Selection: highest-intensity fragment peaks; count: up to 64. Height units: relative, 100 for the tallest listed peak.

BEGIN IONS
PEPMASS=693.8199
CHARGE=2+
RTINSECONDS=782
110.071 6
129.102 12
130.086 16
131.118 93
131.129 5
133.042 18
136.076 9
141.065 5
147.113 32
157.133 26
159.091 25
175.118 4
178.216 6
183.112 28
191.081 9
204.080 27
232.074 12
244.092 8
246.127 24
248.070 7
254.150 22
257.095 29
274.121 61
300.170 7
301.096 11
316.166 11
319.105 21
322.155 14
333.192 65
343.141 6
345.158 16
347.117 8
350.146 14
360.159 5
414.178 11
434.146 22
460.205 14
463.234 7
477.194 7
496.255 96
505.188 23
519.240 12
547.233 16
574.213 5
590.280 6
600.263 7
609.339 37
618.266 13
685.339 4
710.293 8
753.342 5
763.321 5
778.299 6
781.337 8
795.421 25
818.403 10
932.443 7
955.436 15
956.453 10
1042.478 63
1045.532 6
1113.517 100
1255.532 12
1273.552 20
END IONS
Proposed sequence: LC(+57.02)ASC(+57.02)WIYWK
Conf.: 0.99
Next best: none close
Modified residues: carbamidomethylation on C2 and carbamidomethylation on C5; Elemental formula: C65H91N15O15S2; Calculated mass: 1385.6260 Da; Error: -0.6 ppm; Intensity explained: 66%; Cleavages seen: 8 of 9; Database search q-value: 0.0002; Neutral mass: 1385.625 Da
Peak labels: 147.113 -> y1, 333.192 -> y2, 496.255 -> y3, 609.339 -> y4, 795.421 -> y5, 1042.478 -> y7, 1113.517 -> y8, 1273.552 -> y9, 274.121 -> b2, 345.158 -> b3, 778.299 -> b6, 129.102 -> y1-H2O, 130.086 -> y1-NH3, 316.166 -> y2-NH3, 1255.532 -> y9-H2O, 414.178 -> b4-H2O, 574.213 -> b5-H2O, 246.127 -> a2, 204.080 -> internal C(+57.02)A-CO, 232.074 -> internal C(+57.02)A, 248.070 -> internal SC(+57.02), 300.170 -> internal WI, 301.096 -> internal C(+57.02)AS-H2O, 319.105 -> internal C(+57.02)AS, 347.117 -> internal C(+57.02)W, 434.146 -> internal SC(+57.02)W, 463.234 -> internal WIY, 505.188 -> internal ASC(+57.02)W, 547.233 -> internal SC(+57.02)WI, 133.042 -> Imm-C(cam), 136.076 -> Imm-Y, 159.091 -> Imm-W

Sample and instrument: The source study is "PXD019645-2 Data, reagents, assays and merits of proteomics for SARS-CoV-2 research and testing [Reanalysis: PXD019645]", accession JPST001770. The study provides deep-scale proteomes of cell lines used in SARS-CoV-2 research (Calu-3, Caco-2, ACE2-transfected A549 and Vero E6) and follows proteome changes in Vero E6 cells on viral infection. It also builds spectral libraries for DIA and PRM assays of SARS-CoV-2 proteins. The digesting enzyme was trypsin. Measured on Orbitrap Fusion Lumos.